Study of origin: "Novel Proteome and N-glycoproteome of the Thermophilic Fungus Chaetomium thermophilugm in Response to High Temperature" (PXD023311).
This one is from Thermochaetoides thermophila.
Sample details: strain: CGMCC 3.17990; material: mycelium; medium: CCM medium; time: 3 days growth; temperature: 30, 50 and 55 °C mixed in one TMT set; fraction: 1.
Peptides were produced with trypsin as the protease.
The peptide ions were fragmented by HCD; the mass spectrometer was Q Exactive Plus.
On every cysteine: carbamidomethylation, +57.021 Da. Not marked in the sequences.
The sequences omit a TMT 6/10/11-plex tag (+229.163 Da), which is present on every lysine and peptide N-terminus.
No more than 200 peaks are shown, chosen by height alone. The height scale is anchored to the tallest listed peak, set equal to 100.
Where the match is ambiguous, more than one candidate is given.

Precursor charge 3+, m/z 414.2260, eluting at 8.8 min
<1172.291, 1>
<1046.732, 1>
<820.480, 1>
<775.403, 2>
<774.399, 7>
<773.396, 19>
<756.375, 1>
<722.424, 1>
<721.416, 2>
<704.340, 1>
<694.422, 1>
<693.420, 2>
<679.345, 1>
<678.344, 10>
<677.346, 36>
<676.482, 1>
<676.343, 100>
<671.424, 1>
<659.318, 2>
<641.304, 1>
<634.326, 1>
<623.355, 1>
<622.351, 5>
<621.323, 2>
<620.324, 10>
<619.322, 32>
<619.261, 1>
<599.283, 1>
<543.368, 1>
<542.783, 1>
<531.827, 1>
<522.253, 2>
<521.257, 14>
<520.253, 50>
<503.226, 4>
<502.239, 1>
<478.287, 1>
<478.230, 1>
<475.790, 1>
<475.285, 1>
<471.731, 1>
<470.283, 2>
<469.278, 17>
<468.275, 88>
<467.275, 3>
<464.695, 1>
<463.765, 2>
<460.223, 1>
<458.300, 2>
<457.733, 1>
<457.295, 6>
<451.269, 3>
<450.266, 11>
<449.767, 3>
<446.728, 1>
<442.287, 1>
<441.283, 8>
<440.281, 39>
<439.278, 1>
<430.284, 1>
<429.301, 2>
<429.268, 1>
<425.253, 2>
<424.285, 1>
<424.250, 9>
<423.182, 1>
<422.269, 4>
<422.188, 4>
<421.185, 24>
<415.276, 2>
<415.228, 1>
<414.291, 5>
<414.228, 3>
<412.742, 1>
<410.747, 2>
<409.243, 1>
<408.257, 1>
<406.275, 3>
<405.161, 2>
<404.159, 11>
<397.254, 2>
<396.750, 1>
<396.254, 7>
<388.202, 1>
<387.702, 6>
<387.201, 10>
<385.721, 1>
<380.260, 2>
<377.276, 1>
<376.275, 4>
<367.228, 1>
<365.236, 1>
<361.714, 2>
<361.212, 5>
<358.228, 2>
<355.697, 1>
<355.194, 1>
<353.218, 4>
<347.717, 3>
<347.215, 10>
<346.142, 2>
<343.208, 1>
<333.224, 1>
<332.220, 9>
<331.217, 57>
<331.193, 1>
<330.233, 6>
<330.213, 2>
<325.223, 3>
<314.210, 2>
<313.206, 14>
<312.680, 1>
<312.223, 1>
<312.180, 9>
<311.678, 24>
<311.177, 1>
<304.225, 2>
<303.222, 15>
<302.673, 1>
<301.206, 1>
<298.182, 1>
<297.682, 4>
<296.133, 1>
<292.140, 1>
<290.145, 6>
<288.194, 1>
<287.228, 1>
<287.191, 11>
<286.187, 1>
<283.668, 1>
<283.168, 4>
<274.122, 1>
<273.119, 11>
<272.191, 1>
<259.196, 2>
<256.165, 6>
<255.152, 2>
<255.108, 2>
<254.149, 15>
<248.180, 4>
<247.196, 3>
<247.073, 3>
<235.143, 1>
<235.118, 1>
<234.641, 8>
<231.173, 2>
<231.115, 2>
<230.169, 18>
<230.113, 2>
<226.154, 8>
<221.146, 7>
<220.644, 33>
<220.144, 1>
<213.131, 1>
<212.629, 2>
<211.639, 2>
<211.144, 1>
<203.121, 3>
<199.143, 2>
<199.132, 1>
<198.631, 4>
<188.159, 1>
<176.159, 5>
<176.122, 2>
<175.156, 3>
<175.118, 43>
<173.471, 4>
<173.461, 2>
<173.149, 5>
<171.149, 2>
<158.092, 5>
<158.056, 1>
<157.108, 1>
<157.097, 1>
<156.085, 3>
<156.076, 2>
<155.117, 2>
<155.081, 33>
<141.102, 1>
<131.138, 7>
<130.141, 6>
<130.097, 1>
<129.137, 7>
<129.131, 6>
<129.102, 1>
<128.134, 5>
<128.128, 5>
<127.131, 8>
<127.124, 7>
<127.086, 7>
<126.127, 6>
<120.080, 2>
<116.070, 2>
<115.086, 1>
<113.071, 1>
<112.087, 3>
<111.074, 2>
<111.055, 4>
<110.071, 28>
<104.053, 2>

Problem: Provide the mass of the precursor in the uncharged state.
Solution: The m/z less the proton mass (1.00728), all multiplied by 3, is 1239.656 Da.

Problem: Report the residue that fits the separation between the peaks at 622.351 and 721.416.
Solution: The separation is 99.065, consistent with valine (V) at residue mass 99.068.

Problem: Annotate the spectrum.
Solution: Imm-M at 104.053; Imm-H at 110.071; Imm-H isotope at 111.074; Imm-R-NH3 at 112.087; tag reporter at 126.127; internal PG-CO at 127.086; tag reporter at 127.124; tag reporter at 127.131; tag reporter at 128.128; tag reporter at 128.134; internal GV-CO at 129.102; tag reporter at 129.131; tag reporter at 129.137; tag reporter at 130.141; tag reporter at 131.138; internal PG at 155.081; internal PG isotope at 156.085; internal GV at 157.097; y1-H2O at 157.108; y1-NH3 at 158.092; internal VV-CO at 171.149; y1 at 175.118; y1 isotope at 176.122; internal VV at 199.143; internal VM-CO at 203.121; intact tag at 230.169; internal VM at 231.115; intact tag isotope at 231.173; b2++ at 234.641; internal HP at 235.118; b2++ isotope at 235.143; internal MD at 247.073; internal PGV at 254.149; internal PGV isotope at 255.152; internal GVV at 256.165; y2-NH3 at 273.119; y2-NH3 isotope at 274.122; b3++ at 283.168; b3++ isotope at 283.668; y2 at 290.145; internal HPG at 292.140; b4-H2O++ at 302.673; a1 at 303.222; a1 isotope at 304.225; b4++ at 311.678; b4++ isotope at 312.180; b4++ 2nd isotope at 312.680; b1 at 331.217; b1 isotope at 332.220; b1 2nd isotope at 333.224; internal VMD at 346.142; internal PGVV at 353.218; b5++ at 361.212; b5++ isotope at 361.714; y7++ at 387.201; y7++ isotope at 387.702; y7++ 2nd isotope at 388.202; y3-NH3 at 404.159; y3-NH3 isotope at 405.161; b6++ at 410.747; p+++ at 414.228; y3 at 421.185; y3 isotope at 422.188; a2 at 440.281; a2 isotope at 441.283; a2 2nd isotope at 442.287; y8-H2O++ at 446.728; b2-H2O at 450.266; b2-H2O isotope at 451.269; b2 at 468.275; b2 isotope at 469.278; b2 2nd isotope at 470.283; y4-H2O at 502.239; y4-NH3 at 503.226; y4 at 520.253; y4 isotope at 521.257; internal PGVVMD at 599.283; y5 at 619.322; y5 isotope at 620.324; y5 2nd isotope at 621.323; b4 at 622.351; b4 isotope at 623.355; y6-NH3 at 659.318; y6 at 676.343; y6 isotope at 677.346; y6 2nd isotope at 678.344; y6 3rd isotope at 679.345; a5 at 693.420; a5 isotope at 694.422; b5 at 721.416; b5 isotope at 722.424; y7-NH3 at 756.375; y7 at 773.396; y7 isotope at 774.399; y7 2nd isotope at 775.403; b6 at 820.480

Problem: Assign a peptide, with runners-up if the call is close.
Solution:
1) THPGVVMDR, 0.99

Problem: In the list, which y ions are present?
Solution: y1, y2, y3, y4, y5, y6 and y7.

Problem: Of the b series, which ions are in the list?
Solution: b1, b2, b3, b4, b5 and b6.

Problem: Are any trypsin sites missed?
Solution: No, none.

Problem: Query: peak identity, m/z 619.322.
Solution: You are looking at y5 at m/z 619.322, which corresponds to the last 5 residues (VVMDR), charge 1+.